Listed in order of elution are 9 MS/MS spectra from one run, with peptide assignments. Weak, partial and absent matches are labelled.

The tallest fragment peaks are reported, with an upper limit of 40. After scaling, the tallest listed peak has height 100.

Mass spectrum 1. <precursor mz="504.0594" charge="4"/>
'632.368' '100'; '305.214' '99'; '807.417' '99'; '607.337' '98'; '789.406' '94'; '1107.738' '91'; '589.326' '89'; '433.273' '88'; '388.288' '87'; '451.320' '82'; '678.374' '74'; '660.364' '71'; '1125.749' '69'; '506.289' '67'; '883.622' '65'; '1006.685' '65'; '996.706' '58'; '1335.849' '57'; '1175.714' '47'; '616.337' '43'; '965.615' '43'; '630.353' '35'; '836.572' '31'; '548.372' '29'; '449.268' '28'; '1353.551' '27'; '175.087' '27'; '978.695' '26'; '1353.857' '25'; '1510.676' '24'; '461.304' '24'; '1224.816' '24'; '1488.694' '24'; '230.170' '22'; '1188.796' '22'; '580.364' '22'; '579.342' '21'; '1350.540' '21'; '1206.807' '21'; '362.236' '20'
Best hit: not identified
Observed mass: 2012.208 Da

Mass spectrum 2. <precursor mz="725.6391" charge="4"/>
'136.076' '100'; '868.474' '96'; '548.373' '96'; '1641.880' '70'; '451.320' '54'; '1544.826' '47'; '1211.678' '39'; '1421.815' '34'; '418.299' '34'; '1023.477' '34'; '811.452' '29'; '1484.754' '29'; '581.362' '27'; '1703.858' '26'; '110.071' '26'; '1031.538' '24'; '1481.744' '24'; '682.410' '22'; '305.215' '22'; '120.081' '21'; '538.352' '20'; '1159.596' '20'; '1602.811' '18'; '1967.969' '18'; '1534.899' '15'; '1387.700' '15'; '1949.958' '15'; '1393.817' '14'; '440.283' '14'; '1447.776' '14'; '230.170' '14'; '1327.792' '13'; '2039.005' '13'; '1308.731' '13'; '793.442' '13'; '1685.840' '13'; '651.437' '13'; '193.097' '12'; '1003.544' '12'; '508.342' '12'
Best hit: not identified
Observed mass: 2898.527 Da

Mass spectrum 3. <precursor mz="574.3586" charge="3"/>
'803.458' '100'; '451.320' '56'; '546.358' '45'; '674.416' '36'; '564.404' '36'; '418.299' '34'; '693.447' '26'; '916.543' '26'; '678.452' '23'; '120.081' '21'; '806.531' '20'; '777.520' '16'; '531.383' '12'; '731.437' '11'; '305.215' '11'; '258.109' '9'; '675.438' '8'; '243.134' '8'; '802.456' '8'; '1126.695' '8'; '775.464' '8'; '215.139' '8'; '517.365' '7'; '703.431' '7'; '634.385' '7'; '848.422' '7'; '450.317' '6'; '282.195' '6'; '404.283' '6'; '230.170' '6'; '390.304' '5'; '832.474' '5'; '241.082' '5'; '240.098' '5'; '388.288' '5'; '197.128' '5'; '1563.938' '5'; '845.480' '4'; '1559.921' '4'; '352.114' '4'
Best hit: (tmtpro)-IIFVVGGPGS(-h2o)GK(tmtpro) (80%)
Observed mass: 1720.054 Da
Ion assignments: 451.320 = y1, 418.299 = b1, 678.452 = b3, 120.081 = imm F, 777.520 = b4, 531.383 = b2, 731.437 = y5, 305.215 = intact tag, 1126.695 = b9-H2O, 634.385 = y4, 390.304 = a1, 845.480 = y7

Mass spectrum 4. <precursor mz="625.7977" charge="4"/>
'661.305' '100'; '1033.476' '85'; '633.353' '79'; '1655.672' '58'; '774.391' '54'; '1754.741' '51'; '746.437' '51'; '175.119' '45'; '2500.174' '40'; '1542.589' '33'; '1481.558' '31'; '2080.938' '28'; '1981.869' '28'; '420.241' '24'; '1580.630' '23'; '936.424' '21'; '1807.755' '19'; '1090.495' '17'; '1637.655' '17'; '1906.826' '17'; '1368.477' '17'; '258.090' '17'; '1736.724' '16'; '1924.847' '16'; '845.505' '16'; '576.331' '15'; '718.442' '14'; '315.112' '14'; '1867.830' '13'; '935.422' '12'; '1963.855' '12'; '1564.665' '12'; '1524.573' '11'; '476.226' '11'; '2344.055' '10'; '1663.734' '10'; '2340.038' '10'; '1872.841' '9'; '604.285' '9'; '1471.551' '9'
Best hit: no peptide assigned
Observed mass: 2499.162 Da

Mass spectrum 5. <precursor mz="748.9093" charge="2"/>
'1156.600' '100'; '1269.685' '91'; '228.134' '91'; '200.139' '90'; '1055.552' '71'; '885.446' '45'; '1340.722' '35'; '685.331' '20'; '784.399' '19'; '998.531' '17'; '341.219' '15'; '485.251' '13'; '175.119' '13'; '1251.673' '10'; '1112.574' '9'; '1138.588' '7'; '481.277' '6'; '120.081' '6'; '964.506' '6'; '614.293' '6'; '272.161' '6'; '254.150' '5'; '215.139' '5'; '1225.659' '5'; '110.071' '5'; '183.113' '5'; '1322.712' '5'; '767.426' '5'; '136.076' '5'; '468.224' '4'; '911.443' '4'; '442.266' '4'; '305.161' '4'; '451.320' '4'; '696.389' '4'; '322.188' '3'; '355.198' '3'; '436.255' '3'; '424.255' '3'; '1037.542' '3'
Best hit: (tmtpro)-DIRGETLNPR with a sodium ion in place of a proton (+21.982 Da) (unlocalised) (35%) / (tmtpro)-HGM(ox)DK(tmtpro)ER (15%)
The fragments do not clearly separate these candidates.
Observed mass: 1495.804 Da
Ion assignments (top candidate): 998.531 = b6, 175.119 = y1, 964.506 = y8, 1225.659 = b8, 1322.712 = b9

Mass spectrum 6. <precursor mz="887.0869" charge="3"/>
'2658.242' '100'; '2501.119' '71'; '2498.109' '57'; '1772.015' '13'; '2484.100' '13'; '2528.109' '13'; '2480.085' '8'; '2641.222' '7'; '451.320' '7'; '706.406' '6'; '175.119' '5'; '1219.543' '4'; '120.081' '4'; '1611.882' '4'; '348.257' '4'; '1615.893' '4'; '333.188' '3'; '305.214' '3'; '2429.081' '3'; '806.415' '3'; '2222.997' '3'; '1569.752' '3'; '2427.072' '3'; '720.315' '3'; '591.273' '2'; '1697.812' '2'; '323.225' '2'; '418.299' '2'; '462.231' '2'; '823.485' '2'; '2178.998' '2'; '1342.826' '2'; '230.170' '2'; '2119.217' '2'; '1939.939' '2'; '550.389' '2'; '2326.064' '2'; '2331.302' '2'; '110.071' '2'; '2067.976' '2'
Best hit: (tmtpro)-MQQNIQELEEQLEEEESAR and a sodium ion in place of a proton (+21.982 Da), position not fixed by the fragments (40%)
Observed mass: 2658.239 Da
Ion assignments: 175.119 = y1, 1219.543 = y10, 333.188 = y3, 305.214 = intact tag, 806.415 = b4, 1569.752 = b10, 720.315 = y6, 591.273 = y5, 1697.812 = b11, 462.231 = y4, 1939.939 = b13

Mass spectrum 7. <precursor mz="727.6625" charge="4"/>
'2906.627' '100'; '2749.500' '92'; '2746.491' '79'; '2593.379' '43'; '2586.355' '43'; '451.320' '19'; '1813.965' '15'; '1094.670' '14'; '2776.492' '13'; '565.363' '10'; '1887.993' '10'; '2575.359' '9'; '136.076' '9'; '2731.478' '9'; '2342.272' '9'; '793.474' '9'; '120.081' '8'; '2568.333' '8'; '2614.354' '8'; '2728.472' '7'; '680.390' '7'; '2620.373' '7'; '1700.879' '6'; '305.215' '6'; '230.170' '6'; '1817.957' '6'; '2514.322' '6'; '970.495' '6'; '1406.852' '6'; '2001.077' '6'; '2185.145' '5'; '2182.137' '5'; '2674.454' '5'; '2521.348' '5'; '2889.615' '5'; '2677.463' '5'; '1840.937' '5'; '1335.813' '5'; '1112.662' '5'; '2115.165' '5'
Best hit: (tmtpro)-K(tmtpro)IEDLGAAMEEALILDNK(tmtpro) with a sodium ion in place of a proton (+21.982 Da); the site is not settled (90%)
Observed mass: 2906.621 Da
Ion assignments: 451.320 = y1, 1813.965 = y14, 1094.670 = b4, 565.363 = y2, 793.474 = y4, 680.390 = y3, 1700.879 = y13, 305.215 = intact tag, 1817.957 = b11, 1406.852 = b8, 1335.813 = b7, 2115.165 = b14

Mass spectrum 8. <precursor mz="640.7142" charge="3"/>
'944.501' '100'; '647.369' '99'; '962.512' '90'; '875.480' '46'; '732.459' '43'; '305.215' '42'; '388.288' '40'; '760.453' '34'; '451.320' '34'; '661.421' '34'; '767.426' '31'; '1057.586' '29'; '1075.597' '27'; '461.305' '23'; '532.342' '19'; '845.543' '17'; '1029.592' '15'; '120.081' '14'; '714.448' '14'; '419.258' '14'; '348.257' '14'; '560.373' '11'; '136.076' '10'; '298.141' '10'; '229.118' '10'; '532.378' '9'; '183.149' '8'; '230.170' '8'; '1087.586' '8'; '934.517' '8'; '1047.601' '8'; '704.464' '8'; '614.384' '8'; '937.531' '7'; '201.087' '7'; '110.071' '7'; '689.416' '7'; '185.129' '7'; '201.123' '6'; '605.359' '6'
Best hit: (tmtpro)-NLDLDSIIAE(-h2o)VK(tmtpro) (70%)
Observed mass: 1919.121 Da
Ion assignments: 944.501 = b6-H2O, 647.369 = b3, 962.512 = b6, 875.480 = b5, 732.459 = y4, 305.215 = intact tag, 760.453 = b4, 451.320 = y1, 661.421 = y3, 1057.586 = b7-H2O, 1075.597 = b7, 532.342 = b2, 845.543 = y5, 714.448 = y4-H2O, 419.258 = b1, 229.118 = internal-LD, 532.378 = y2-H2O, 934.517 = a6, 1047.601 = a7, 185.129 = internal-IA, 201.123 = internal-SI

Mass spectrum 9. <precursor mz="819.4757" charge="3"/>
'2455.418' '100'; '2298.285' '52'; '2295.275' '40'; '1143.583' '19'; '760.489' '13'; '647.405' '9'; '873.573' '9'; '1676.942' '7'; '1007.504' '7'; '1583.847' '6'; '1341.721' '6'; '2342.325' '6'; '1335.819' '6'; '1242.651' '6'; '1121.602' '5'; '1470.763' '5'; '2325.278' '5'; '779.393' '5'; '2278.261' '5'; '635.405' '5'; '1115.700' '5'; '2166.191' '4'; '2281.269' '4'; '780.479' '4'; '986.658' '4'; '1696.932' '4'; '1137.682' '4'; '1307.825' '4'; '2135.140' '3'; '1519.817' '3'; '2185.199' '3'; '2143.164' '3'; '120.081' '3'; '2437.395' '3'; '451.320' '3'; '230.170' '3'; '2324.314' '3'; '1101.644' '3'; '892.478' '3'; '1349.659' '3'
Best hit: (tmtpro)-TLQIILEVVPEDSK(tmtpro)EL, carrying a sodium ion in place of a proton (+21.982 Da) at an undetermined site (90%)
Observed mass: 2455.405 Da
Ion assignments: 1143.583 = y7, 760.489 = b4, 647.405 = b3, 873.573 = b5, 1676.942 = b12, 1583.847 = y11, 1341.721 = y9, 1242.651 = y8, 1470.763 = y10, 1115.700 = b7, 780.479 = y4, 986.658 = b6, 1696.932 = y12

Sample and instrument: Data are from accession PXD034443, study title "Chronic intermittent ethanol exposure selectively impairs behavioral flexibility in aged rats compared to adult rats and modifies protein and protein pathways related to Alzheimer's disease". The origin of the sample is Rattus norvegicus. Experimental condition: material: hippocampus; time: aged (70 weeks old at start); tmt mix: ethanol gavage and water gavage rats; fraction: 4. Proteolysis: trypsin. Instrument: Q Exactive HF.